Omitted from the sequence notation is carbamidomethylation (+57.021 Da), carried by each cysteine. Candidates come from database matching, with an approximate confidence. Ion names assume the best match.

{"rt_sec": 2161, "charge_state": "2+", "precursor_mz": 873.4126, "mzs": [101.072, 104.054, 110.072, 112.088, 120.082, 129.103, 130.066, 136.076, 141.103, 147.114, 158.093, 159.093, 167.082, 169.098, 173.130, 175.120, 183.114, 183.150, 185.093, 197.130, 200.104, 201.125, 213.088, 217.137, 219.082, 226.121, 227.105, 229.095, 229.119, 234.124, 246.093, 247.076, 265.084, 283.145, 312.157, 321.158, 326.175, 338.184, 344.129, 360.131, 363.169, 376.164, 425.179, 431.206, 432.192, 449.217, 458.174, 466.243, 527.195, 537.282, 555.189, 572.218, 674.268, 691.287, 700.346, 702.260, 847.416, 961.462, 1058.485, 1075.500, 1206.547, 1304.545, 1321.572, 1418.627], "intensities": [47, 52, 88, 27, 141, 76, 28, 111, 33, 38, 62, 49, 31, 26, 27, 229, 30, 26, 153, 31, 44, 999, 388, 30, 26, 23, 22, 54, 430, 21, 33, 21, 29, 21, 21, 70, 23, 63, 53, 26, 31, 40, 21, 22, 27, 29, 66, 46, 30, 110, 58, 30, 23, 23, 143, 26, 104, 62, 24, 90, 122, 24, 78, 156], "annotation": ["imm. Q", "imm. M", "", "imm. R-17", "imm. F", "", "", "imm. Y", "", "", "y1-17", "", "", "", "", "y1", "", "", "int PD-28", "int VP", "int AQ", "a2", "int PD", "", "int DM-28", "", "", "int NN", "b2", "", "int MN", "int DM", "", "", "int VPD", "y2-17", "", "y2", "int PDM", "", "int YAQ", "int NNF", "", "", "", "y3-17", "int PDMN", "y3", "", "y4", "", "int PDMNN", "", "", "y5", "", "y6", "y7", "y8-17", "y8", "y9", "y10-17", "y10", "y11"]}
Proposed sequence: DLVPDMNNFYAQYR
Chance of being right: 99%
Monoisotopic mass: 1744.7879 Da; Precursor mass error: +13.0 ppm; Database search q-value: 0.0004; Protein's organism: Clonorchis sinensis; Residues whose order the peaks leave open: D1-L2

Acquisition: The study covers Rattus norvegicus and Clonorchis sinensis. Recorded for this sample: time: adult stage. The protein sample was treated with trypsin for digestion. The data come from LTQ Orbitrap Elite.